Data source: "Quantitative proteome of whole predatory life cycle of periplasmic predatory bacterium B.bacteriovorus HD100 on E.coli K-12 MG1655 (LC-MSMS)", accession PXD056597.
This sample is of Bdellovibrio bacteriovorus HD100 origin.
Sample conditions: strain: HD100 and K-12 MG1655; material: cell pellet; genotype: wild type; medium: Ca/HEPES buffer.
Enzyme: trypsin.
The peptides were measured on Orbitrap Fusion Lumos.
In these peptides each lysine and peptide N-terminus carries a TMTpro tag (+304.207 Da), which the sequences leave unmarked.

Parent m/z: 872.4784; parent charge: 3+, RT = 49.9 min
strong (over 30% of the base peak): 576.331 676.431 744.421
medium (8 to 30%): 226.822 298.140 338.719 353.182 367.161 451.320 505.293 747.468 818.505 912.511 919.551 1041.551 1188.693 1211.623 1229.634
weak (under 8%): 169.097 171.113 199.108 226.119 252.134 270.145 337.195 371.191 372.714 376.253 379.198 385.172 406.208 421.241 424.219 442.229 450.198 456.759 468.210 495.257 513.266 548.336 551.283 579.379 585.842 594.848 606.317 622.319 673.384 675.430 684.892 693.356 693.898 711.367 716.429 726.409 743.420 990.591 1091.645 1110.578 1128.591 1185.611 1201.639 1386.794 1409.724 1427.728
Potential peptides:
1. AEAPAPAESTPTPTATAAPQK, probability 0.99
Molecular formula: C102[13C]14H189N25[15N]4O38 | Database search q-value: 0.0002 | Protein match: Superoxide dismutase [Cu-Zn] (sodC, Q6MR06) | Position in protein: 24-44 | Species: Bdellovibrio bacteriovorus | Neutral mass: 2614.413 Da | Order not fixed by the main ion series: P6-A7, P11-T12
What each peak is: internal-AP at 169.097, internal-TP-CO at 171.113, internal-TP at 199.108, internal-PQ at 226.119, internal-PTA-H2O at 252.134, internal-PTA at 270.145, internal-EAP at 298.140, y3++ at 338.719, internal-TPTA at 371.191, b1 at 376.253, internal-PAES at 385.172, internal-PTATA at 442.229, y1 at 451.320, b2 at 505.293, internal-PTATAA at 513.266, a3 at 548.336, b3 at 576.331, y2 at 579.379, y9-H2O++ at 585.842, y9++ at 594.848, b4 at 673.384, y3 at 676.431, y11-H2O++ at 684.892, y11++ at 693.898, a5 at 716.429, b5-H2O at 726.409, b5 at 744.421, y4 at 747.468, y5 at 818.505, b7 at 912.511, y6 at 919.551, y7 at 990.591, b8 at 1041.551, y8 at 1091.645, b9-H2O at 1110.578, b9 at 1128.591, y9 at 1188.693, a10 at 1201.639, b10-H2O at 1211.623, b10 at 1229.634, y11 at 1386.794, b12-H2O at 1409.724, b12 at 1427.728